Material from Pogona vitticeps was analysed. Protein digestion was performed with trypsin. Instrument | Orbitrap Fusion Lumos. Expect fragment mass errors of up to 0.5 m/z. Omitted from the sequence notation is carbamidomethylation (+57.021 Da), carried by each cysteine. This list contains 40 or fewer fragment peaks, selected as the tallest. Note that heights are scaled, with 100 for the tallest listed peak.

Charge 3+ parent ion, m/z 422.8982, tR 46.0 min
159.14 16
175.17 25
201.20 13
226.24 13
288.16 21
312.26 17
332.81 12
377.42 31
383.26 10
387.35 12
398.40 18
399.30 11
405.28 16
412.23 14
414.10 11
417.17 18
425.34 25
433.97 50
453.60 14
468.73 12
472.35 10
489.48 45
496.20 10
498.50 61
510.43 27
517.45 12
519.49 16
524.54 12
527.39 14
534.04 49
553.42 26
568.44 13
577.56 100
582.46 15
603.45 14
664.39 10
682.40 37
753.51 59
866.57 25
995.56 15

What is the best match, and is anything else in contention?
  [+42.0106]-ASAELAEKLHR | 0.99

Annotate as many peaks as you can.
[(175.17, "y(1)"), (201.20, "b(2)"), (312.26, "y(2)"), (332.81, "y(8)+++ or y(5)-H2O++"), (377.42, "y(6)++"), (383.26, "b(4)-H2O"), (417.17, "parent-H2O+++"), (425.34, "y(3)"), (433.97, "y(7)++"), (489.48, "y(8)-H2O++"), (498.50, "y(8)++"), (534.04, "y(9)++"), (553.42, "y(4)"), (568.44, "y(10)-H2O++"), (577.56, "y(10)++"), (682.40, "y(5)"), (753.51, "y(6)"), (866.57, "y(7)"), (995.56, "y(8)")]